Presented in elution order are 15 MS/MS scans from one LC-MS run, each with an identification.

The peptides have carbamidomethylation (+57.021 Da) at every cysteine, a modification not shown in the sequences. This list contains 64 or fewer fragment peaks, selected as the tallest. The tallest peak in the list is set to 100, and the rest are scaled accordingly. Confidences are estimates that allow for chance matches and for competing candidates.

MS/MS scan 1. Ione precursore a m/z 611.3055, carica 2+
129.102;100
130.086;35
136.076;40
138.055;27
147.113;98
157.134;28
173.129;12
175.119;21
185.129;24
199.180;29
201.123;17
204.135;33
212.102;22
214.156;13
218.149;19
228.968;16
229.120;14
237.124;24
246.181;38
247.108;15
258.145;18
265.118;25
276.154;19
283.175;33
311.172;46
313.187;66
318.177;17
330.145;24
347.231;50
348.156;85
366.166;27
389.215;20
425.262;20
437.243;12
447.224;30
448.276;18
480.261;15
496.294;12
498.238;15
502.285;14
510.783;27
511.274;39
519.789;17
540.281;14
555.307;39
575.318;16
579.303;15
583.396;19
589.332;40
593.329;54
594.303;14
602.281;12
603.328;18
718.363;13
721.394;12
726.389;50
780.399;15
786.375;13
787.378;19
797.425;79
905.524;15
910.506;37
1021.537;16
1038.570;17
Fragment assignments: 147.113 = y1 | 276.154 = y2 | 603.328 = y5 | 718.363 = y6 | 129.102 = y1-18 | 130.086 = y1-17 | 258.145 = y2-18 | 579.303 = p-64^2
Call: M[+15.9949]DKIDEVVEK 90%
Calculated monoisotopic mass: 1220.5959 Da; Error: +0.5 ppm; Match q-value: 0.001

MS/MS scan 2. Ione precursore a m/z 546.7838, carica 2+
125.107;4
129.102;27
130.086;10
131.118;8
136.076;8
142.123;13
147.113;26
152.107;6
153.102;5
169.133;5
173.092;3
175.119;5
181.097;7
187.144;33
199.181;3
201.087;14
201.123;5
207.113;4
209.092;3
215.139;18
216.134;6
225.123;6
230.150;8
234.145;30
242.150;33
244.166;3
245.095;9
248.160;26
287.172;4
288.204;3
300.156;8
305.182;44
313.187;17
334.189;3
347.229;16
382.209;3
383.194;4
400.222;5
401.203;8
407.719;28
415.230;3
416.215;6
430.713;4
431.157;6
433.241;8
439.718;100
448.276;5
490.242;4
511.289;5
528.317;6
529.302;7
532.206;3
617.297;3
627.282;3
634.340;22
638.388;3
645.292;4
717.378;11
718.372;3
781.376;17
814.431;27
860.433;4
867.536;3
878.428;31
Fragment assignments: 147.113 = y1 | 234.145 = y2 | 347.229 = y3 | 448.276 = y4 | 634.340 = y6 | 781.376 = y7 | 878.428 = y8 | 439.718 = y8^2 | 490.242 = y9^2 | 215.139 = b2 | 645.292 = b6 | 129.102 = y1-18 | 130.086 = y1-17 | 216.134 = y2-18 | 717.378 = y7-64 | 814.431 = y8-64 | 407.719 = y8-64^2 | 430.713 = y8-18^2 | 627.282 = b6-18 | 187.144 = a2 | 617.297 = a6 | 201.123 = int. LS | 245.095 = int. PM[+15.9949] | 401.203 = int. GETL | 431.157 = int. PM[+15.9949]GE | 532.206 = int. PM[+15.9949]GET
Call: LTPM[+15.9949]GETLSK 99%
Calculated monoisotopic mass: 1091.5533 Da; Error: -0.2 ppm; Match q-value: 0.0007

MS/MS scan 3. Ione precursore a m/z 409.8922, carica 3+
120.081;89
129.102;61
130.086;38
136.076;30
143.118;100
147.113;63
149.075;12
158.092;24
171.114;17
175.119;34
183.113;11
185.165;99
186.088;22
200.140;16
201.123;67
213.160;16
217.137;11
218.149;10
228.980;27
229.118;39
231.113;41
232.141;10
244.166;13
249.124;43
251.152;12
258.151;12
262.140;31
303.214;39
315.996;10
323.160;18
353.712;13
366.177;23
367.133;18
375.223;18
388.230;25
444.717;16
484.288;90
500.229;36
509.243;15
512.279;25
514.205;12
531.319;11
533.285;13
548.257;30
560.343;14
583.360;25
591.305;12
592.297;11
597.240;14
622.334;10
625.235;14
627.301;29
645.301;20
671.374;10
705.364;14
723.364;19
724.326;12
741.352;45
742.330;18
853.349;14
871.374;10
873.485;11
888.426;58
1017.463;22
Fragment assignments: 175.119 = y1 | 232.141 = y2 | 388.230 = y4 | 548.257 = y5 | 323.160 = y6^2 | 484.288 = b4 | 583.360 = b5 | 158.092 = y1-17 | 120.081 = b2-17^2
Call: RVLDVPCGVGR 99%
Calculated monoisotopic mass: 1226.6554 Da; Error: -0.5 ppm; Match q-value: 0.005

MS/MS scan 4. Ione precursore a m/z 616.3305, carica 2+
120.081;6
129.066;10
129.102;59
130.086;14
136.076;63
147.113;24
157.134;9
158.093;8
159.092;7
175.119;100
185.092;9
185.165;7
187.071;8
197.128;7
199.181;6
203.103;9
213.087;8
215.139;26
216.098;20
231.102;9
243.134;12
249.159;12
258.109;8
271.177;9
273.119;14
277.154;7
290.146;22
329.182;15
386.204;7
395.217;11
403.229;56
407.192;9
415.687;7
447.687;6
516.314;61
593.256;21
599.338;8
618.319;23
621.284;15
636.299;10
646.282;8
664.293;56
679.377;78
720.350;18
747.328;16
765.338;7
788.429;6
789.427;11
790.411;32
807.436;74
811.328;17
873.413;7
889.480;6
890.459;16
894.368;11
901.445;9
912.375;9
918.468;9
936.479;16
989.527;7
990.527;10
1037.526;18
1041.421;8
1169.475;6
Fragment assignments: 147.113 = y1 | 621.284 = y7 | 720.350 = y8 | 890.459 = y10 | 989.527 = y11 | 243.134 = b2 | 129.102 = y1-18 | 130.086 = y1-17 | 215.139 = a2
Call: EIVGIVGESGSGK 90%
Calculated monoisotopic mass: 1230.6456 Da; Error: +0.7 ppm; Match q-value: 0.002

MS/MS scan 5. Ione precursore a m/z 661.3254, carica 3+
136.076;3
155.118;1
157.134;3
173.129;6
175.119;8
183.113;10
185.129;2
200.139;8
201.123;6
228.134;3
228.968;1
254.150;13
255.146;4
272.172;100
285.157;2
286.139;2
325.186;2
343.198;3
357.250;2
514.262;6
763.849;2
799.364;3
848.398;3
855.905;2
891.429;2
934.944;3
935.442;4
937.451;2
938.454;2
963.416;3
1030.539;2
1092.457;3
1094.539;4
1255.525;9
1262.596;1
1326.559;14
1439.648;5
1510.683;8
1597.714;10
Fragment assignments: 175.119 = y1 | 272.172 = y2 | 763.849 = y12^2 | 1597.714 = y13 | 799.364 = y13^2 | 891.429 = y15^2 | 934.944 = y16^2 | 201.123 = b2 | 1262.596 = b11 | 855.905 = b15^2 | 255.146 = y2-17 | 183.113 = b2-18 | 254.150 = b3-18 | 173.129 = a2 | 157.134 = int. AL-28 | 185.129 = int. AL | 286.139 = int. VAD | 343.198 = int. SALA | 136.076 = immonium Y | 935.442 = y16^2 isotope
Call: ISALAYEDRDQYVADPR 90%
Calculated monoisotopic mass: 1980.9541 Da; Error: +0.1 ppm; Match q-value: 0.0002

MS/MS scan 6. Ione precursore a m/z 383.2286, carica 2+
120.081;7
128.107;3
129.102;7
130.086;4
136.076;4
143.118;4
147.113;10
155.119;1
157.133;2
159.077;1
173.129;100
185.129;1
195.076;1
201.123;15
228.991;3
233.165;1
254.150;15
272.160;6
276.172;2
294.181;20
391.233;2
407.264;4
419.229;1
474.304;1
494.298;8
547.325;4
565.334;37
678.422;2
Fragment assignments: 147.113 = y1 | 294.181 = y2 | 407.264 = y3 | 494.298 = y4 | 565.334 = y5 | 678.422 = y6 | 201.123 = b2 | 272.160 = b3 | 129.102 = y1-18 | 130.086 = y1-17 | 276.172 = y2-18 | 547.325 = y5-18 | 254.150 = b3-18 | 173.129 = a2 | 157.133 = int. LA-28 | 159.077 = int. AS | 185.129 = int. LA | 419.229 = int. ASLF | 120.081 = immonium F
Call: SLASLFK 99%
Calculated monoisotopic mass: 764.4432 Da; Error: -0.8 ppm; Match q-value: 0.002

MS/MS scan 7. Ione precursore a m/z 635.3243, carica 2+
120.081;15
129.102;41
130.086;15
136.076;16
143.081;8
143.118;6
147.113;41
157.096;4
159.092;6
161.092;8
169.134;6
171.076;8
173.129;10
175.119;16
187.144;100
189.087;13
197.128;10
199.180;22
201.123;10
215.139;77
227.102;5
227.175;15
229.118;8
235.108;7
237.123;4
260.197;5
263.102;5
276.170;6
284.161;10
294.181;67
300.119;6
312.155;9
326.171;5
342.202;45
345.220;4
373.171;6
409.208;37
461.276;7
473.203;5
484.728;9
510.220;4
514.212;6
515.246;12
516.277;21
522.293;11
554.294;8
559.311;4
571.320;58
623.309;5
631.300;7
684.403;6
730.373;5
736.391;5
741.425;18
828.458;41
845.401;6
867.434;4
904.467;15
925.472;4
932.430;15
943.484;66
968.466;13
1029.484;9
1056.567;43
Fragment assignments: 147.113 = y1 | 510.220 = y4 | 623.309 = y5 | 312.155 = y5^2 | 736.391 = y6 | 867.434 = y7 | 968.466 = y8 | 189.087 = b2 | 129.102 = y1-18 | 130.086 = y1-17 | 559.311 = y5-64 | 171.076 = b2-18 | 284.161 = b3-18 | 161.092 = a2
Call: STLTMIIM[+15.9949]ESK 90%
Calculated monoisotopic mass: 1268.6356 Da; Error: -1.2 ppm; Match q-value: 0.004

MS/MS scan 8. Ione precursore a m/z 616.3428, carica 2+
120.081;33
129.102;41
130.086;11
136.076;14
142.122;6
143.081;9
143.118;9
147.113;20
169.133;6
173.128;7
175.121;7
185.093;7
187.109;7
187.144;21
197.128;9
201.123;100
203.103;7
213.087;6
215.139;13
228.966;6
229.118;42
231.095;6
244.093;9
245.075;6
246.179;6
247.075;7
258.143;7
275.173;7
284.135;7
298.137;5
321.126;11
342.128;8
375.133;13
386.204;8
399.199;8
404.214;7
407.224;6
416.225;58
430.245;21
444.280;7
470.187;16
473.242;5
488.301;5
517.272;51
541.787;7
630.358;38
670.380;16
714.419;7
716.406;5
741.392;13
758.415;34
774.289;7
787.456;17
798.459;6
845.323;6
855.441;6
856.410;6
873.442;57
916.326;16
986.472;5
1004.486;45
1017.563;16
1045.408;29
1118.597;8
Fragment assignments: 147.113 = y1 | 246.179 = y2 | 488.301 = y4 | 716.406 = y6 | 787.456 = y7 | 1017.563 = y9 | 1118.597 = y10 | 215.139 = b2 | 129.102 = y1-18 | 130.086 = y1-17 | 197.128 = b2-18 | 187.144 = a2
Call: ITTEALDEIVK 90%
Calculated monoisotopic mass: 1230.6707 Da; Error: +0.3 ppm; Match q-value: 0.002

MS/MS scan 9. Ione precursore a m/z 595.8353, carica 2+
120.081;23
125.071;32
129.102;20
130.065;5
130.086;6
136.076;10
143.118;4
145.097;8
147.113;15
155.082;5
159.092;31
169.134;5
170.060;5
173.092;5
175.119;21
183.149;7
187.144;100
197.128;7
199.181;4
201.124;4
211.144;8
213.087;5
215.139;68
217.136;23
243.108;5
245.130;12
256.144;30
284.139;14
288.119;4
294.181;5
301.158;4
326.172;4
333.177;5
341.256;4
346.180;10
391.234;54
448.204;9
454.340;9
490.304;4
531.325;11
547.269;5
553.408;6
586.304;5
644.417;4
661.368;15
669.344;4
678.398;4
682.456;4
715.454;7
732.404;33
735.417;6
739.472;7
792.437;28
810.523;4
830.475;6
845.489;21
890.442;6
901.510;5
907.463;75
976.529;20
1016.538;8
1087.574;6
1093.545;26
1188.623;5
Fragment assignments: 147.113 = y1 | 294.181 = y2 | 391.234 = y3 | 490.304 = y4 | 661.368 = y6 | 732.404 = y7 | 845.489 = y8 | 976.529 = y9 | 215.139 = b2 | 346.180 = b3 | 129.102 = y1-18 | 130.086 = y1-17 | 197.128 = b2-18 | 187.144 = a2 | 217.136 = int. LM-28 | 243.108 = int. AGN | 245.130 = int. LM | 120.081 = immonium F
Call: TLMLAGNVPFK 99%
Calculated monoisotopic mass: 1189.6529 Da; Error: +2.6 ppm; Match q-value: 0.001

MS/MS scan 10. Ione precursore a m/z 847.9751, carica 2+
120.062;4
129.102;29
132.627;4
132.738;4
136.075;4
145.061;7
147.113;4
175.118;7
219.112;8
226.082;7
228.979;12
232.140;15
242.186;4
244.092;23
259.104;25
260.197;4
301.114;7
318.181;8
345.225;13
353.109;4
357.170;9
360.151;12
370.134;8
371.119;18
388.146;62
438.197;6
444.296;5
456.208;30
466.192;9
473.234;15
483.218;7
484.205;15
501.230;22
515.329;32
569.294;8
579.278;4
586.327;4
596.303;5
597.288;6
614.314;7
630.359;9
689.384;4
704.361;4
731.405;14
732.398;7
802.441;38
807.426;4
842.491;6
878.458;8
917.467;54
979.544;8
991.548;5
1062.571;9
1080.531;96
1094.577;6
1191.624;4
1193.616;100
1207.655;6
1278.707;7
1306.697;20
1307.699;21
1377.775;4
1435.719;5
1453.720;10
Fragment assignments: 175.118 = y1 | 842.491 = y8 | 979.544 = y9 | 1094.577 = y10 | 1207.655 = y11 | 1278.707 = y12 | 1377.775 = y13 | 689.384 = y13^2 | 219.112 = b2 | 318.181 = b3
Call: AFVVALDHGLVMGPLR 90%
Calculated monoisotopic mass: 1693.9338 Da; Error: +1.1 ppm; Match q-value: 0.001
Likely interfering peptide: LKDFEAIAFEAAELK (2+), giving 147.113 = y1 | 242.186 = b2 | 260.197 = y2 | 704.361 = b6 | 807.426 = y7 | 878.458 = y8 | 991.548 = y9 | 1191.624 = y11 | 1453.720 = y13

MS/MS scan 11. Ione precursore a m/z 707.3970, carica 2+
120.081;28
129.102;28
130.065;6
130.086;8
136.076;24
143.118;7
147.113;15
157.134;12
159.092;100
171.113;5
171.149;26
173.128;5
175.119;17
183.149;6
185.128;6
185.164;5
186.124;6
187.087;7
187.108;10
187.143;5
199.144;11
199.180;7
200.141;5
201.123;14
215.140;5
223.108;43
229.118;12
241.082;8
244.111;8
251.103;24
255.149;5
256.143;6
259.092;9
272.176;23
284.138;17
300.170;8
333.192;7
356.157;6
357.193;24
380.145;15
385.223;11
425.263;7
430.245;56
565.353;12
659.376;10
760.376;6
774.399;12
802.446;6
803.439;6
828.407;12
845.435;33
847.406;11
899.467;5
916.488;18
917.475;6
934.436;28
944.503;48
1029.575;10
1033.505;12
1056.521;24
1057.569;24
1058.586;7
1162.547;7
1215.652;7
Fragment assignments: 147.113 = y1 | 333.192 = y2 | 430.245 = y3 | 802.446 = y7 | 916.488 = y8 | 1029.575 = y9 | 1215.652 = y10 | 199.144 = b2 | 385.223 = b3 | 129.102 = y1-18 | 130.086 = y1-17 | 899.467 = y8-17 | 171.149 = a2 | 159.092 = immonium W
Call: VVWLNTSAIPWK 99%
Calculated monoisotopic mass: 1412.7816 Da; Error: -1.5 ppm; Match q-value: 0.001
Likely interfering peptide: LGWIVADEEIIR (2+), giving 171.113 = b2 | 175.119 = y1 | 357.193 = b3 | 659.376 = y5 | 774.399 = y6 | 845.435 = y7 | 944.503 = y8

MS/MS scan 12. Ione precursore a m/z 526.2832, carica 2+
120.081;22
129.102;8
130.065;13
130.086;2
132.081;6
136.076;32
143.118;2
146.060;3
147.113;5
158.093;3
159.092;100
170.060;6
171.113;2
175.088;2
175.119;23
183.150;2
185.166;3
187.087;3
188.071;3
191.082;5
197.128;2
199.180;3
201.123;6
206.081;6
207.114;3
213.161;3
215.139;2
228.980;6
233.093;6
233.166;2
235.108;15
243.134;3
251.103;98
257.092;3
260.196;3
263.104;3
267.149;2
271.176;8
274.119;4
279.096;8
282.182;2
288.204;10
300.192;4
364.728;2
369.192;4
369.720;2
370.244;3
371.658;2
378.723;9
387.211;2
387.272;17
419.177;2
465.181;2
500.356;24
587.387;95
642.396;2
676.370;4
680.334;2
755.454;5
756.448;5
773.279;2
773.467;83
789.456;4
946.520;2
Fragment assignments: 175.119 = y1 | 288.204 = y2 | 387.272 = y3 | 500.356 = y4 | 587.387 = y5 | 773.467 = y6 | 279.096 = b2 | 465.181 = b3 | 158.093 = y1-17 | 271.176 = y2-17 | 370.244 = y3-17 | 755.454 = y6-18 | 378.723 = y6-17^2 | 251.103 = a2 | 185.166 = int. LV-28 | 201.123 = int. SL | 213.161 = int. LV | 274.119 = int. WS | 282.182 = int. SLV-18 | 300.192 = int. SLV | 136.076 = immonium Y | 159.092 = immonium W
Call: DYWSLVIR 99%
Calculated monoisotopic mass: 1050.5498 Da; Error: +1.9 ppm; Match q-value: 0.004

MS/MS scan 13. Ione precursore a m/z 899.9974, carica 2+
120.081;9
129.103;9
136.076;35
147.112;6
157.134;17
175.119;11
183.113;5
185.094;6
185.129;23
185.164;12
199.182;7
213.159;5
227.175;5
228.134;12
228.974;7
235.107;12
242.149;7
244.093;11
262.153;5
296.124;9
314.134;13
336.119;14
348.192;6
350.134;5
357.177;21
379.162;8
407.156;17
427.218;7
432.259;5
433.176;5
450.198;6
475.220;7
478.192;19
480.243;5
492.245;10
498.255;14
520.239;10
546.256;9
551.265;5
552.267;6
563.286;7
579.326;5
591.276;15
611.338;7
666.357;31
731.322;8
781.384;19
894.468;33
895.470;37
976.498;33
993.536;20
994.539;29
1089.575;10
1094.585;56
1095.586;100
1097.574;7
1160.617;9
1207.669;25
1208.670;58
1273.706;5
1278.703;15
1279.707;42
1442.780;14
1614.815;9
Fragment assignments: 147.112 = y1 | 976.498 = y8 | 1089.575 = y9 | 1160.617 = y10 | 1273.706 = y11 | 213.159 = b2 | 129.103 = y1-18 | 480.243 = y8-17^2 | 185.164 = a2 | 120.081 = immonium F
Call: LVPSELALPEELFDVK 90%
Calculated monoisotopic mass: 1797.9764 Da; Error: +2.1 ppm; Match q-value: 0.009
Likely interfering peptide: LAGDYAITVLDSFGISR (2+), giving 175.119 = y1 | 185.129 = b2 | 242.149 = b3 | 262.153 = y2 | 357.177 = b4 | 432.259 = y4 | 520.239 = b5 | 579.326 = y5 | 591.276 = b6 | 666.357 = y6 | 781.384 = y7 | 894.468 = y8 | 993.536 = y9 | 1094.585 = y10 | 1207.669 = y11 | 1278.703 = y12

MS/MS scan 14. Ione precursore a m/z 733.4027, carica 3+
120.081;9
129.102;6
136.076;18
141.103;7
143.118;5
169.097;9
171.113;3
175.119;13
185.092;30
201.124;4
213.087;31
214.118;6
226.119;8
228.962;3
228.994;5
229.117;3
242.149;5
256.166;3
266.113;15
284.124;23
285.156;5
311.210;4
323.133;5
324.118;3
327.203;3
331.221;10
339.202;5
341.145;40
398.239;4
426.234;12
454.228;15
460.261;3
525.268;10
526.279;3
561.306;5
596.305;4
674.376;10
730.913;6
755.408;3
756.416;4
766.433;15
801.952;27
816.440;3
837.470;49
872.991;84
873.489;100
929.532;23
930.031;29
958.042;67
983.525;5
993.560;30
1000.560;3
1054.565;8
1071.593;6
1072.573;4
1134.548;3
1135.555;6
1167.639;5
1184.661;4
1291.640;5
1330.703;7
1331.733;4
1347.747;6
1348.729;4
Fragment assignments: 175.119 = y1 | 331.221 = y2 | 460.261 = y3 | 816.440 = y6 | 1000.560 = y8 | 1071.593 = y9 | 1347.747 = y11 | 674.376 = y11^2 | 730.913 = y12^2 | 766.433 = y13^2 | 801.952 = y14^2 | 837.470 = y15^2 | 872.991 = y16^2 | 958.042 = y18^2 | 993.560 = y19^2 | 213.087 = b2 | 284.124 = b3 | 341.145 = b4 | 454.228 = b5 | 525.268 = b6 | 596.305 = b7 | 983.525 = y8-17 | 1054.565 = y9-17 | 1167.639 = y10-17 | 1330.703 = y11-17 | 266.113 = b3-18 | 323.133 = b4-18 | 185.092 = a2 | 426.234 = a5 | 141.103 = int. PA-28 | 143.118 = int. GL-28 | 169.097 = int. PA | 171.113 = int. GL | 214.118 = int. AAA | 226.119 = int. PAG | 242.149 = int. AGL | 256.166 = int. LAA | 285.156 = int. AAAA | 327.203 = int. LAAA | 339.202 = int. PAGL | 136.076 = immonium Y | 873.489 = y16^2 isotope
Call: DPAGLAAAAIYIAALLNEERR 99%
Calculated monoisotopic mass: 2197.1855 Da; Error: +0.3 ppm; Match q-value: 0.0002

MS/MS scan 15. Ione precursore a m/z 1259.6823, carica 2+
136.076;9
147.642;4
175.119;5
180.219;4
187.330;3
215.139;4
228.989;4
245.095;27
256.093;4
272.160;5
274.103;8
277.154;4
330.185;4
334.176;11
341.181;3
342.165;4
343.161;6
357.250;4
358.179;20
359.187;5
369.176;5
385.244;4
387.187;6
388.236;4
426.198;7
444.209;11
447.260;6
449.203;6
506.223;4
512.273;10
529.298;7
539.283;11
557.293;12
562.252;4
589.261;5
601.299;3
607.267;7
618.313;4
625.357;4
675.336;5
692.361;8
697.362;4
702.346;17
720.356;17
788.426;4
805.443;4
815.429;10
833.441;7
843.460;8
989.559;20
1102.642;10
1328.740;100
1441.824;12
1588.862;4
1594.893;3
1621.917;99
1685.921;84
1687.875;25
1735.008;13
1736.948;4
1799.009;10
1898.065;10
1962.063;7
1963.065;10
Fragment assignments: 175.119 = y1 | 989.559 = y9 | 1102.642 = y10 | 1328.740 = y12 | 1441.824 = y13 | 1588.862 = y14 | 1685.921 = y15 | 843.460 = y15^2 | 1799.009 = y16 | 1962.063 = y17 | 274.103 = b3 | 387.187 = b4 | 444.209 = b5 | 557.293 = b6 | 720.356 = b7 | 833.441 = b8 | 1621.917 = y15-64 | 1735.008 = y16-64 | 1898.065 = y17-64 | 256.093 = b3-18 | 369.176 = b4-18 | 426.198 = b5-18 | 539.283 = b6-18 | 702.346 = b7-18 | 815.429 = b8-18 | 529.298 = a6 | 692.361 = a7 | 805.443 = a8 | 215.139 = int. TI | 245.095 = int. PM[+15.9949] | 272.160 = int. TIG | 277.154 = int. IY | 334.176 = int. GIY | 358.179 = int. LPM[+15.9949] | 385.244 = int. TIGI | 447.260 = int. IGIY | 697.362 = int. PM[+15.9949]IPEL | 136.076 = immonium Y | 1963.065 = y17 isotope
Call: GDTIGIYLPM[+15.9949]IPELPIFMLAAAR 90%
Calculated monoisotopic mass: 2517.3375 Da; Error: +5.0 ppm; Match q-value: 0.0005

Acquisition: Sample conditions: organism: Metallosphaera javensis and Candidatus Micrarchaeota ARM-1; material: whole cells; treatment: co-culture with symbiont ARM-1. Proteolysis was carried out with trypsin. Measured on Orbitrap Exploris 480 (HCD).